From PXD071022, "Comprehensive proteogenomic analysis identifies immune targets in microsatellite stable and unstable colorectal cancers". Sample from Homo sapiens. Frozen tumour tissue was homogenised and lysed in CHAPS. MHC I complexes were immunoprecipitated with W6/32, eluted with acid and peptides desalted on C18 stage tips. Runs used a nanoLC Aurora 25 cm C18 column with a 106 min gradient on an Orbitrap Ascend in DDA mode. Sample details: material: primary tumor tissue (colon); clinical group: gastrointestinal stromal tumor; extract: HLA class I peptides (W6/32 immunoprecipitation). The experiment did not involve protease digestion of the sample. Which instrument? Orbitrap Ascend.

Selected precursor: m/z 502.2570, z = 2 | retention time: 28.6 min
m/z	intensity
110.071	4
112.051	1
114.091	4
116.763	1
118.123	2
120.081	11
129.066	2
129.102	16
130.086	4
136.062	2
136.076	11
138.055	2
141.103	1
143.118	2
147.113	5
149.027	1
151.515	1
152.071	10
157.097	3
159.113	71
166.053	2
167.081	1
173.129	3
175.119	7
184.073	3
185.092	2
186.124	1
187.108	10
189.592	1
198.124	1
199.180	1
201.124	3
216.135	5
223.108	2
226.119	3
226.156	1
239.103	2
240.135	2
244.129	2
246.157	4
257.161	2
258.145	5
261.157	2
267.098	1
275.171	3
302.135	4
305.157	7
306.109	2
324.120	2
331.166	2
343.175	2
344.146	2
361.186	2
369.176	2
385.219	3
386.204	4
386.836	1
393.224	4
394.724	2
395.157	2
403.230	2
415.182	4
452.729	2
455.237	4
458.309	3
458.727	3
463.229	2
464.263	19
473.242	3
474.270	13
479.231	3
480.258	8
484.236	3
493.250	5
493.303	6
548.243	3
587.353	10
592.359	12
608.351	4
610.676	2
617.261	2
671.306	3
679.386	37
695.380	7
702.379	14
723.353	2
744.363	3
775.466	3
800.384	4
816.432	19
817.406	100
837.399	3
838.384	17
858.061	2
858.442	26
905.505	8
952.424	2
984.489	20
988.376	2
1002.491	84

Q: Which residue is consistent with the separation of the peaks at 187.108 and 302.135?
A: Peak-to-peak difference 115.027; matches aspartate (D), residue mass 115.027.

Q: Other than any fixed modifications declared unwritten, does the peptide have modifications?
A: None.

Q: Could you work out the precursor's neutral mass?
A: 1002.499 Da, found by subtracting 1.00728 from the m/z and multiplying the difference by 2.

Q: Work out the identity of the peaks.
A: 147.113 (y_1) | 275.171 (y_2) | 403.230 (y_3) | 474.270 (y_4) | 587.353 (y_5) | 702.379 (y_6) | 817.406 (y_7) | 187.108 (b_2) | 302.135 (b_3) | 129.102 (y_1-18) | 130.086 (y_1-17) | 257.161 (y_2-18) | 258.145 (y_2-17) | 385.219 (y_3-18) | 386.204 (y_3-17) | 800.384 (y_7-17) | 159.113 (a_2) | 493.250 (precursor-18^2+) | 344.146 (DDL internal) | 415.182 (DDLA internal)

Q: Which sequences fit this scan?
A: SVDDLAQQK (prob. 99%)
Likely interfering peptide: SPNRPGNNF [z=2] - 185.092 (b_2) | 455.237 (b_4) | 548.243 (y_5) | 723.353 (b_7) | 837.399 (b_8)